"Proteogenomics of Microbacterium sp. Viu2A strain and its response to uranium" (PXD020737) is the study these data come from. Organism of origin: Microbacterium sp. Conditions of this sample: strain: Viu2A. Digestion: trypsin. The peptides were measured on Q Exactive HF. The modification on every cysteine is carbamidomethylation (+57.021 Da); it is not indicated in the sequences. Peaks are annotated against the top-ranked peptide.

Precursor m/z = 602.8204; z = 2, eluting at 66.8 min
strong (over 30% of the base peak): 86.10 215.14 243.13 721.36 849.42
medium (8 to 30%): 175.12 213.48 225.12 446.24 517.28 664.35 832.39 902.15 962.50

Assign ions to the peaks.
ion	m/z
y1	175.12
y4	446.24
y5	517.28
y6	664.35
y7	721.36
y8	849.42
y9	962.50
b2	243.13
y8-NH3	832.39
b2-H2O	225.12
a2	215.14
L/I immonium	86.10

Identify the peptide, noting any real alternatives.
ELIQGFAAAER
Chance of being right: 0.99
Other possibilities: nothing close

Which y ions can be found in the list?
y1, y4, y5, y6, y7, y8 and y9.